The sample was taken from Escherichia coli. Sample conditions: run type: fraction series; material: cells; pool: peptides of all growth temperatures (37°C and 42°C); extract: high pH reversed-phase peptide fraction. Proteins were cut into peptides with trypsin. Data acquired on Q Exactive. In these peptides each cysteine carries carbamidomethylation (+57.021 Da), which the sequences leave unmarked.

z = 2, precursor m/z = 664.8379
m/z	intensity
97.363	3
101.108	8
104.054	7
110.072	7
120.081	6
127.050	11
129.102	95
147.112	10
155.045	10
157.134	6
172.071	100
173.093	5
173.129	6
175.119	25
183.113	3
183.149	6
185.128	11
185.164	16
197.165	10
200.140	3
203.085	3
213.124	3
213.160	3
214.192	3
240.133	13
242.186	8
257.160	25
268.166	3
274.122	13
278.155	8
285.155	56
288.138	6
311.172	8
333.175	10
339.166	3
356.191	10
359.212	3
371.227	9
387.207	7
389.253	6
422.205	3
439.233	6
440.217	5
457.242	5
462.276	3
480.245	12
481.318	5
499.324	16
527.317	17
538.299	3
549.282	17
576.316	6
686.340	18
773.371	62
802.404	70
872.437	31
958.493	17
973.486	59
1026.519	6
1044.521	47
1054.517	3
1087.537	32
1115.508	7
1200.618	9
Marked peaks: 175.12 is y1; 389.25 is y3; 549.28 is y4; 686.34 is y5; 773.37 is y6; 872.44 is y7; 973.49 is y8; 1044.52 is y9; 172.07 is b2; 285.16 is b3; 356.19 is b4; 457.24 is b5; 1026.52 is y9-H2O; 155.05 is b2-NH3; 339.17 is b4-NH3; 439.23 is b5-H2O; 440.22 is b5-NH3; 538.30 is b6-H2O; 257.16 is a3; 157.13 is int. IA-CO; 173.09 is int. AT; 185.13 is int. IA; 274.12 is int. CI; 110.07 is immonium H
Candidate: GNIATVSHCITR - almost certain
PTMs: only the fixed ones
Elemental formula: C54H93N19O18S
Calculated mass: 1327.6667 Da
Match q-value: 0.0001
Source protein: PTS system trehalose-specific EIIBC component (treB, P36672)
Location: 21-32
Precursor neutral mass: 1327.661 Da